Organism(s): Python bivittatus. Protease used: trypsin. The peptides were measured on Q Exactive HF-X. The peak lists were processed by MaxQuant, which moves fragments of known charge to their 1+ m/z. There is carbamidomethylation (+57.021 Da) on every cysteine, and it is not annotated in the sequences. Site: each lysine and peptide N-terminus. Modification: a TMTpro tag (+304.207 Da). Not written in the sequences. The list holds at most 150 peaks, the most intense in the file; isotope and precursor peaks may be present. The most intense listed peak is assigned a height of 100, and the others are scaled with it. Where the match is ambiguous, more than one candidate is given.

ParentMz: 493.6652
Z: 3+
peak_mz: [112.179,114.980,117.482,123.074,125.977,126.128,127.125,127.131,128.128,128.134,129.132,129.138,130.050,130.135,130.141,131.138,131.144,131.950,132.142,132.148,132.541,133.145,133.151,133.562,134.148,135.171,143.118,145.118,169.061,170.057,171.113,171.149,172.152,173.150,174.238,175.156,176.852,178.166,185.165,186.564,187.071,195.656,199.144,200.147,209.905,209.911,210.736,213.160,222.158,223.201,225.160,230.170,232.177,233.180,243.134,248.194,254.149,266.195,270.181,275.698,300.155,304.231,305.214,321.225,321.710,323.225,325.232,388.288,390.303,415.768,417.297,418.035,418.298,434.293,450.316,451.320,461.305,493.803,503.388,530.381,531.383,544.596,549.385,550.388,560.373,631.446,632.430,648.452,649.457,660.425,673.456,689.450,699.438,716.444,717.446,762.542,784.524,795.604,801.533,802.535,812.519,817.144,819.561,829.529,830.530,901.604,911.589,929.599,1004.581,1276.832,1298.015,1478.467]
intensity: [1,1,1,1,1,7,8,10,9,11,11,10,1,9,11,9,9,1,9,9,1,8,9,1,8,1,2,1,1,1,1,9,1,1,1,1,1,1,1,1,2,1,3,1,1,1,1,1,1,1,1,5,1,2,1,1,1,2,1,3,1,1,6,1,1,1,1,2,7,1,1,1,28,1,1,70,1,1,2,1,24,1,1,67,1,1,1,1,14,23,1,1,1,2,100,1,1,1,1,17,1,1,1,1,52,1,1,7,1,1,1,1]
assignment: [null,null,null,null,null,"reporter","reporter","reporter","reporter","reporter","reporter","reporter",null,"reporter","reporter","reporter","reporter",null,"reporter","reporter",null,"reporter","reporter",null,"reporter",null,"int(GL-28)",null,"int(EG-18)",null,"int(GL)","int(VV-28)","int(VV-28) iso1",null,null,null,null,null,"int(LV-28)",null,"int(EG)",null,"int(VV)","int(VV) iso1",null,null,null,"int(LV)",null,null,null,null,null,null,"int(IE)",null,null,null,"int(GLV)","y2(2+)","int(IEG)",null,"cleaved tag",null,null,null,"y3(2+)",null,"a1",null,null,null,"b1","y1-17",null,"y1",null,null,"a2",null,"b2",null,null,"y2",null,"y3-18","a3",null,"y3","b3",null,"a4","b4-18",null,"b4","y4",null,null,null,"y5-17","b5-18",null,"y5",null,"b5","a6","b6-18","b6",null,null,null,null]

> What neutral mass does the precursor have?
Multiplying (m/z − 1.00728) by 3 gives a neutral mass of 1477.974 Da.

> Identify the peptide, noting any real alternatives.
LIEGLVVK - probable; else LLEGIVVK - unlikely
Leucine and isoleucine cannot be told apart here.

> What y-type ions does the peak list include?
y1, y2, y3, y4 and y5.

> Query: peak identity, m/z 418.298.
m/z 418.298 is b1: the first residue (L), charge 1+.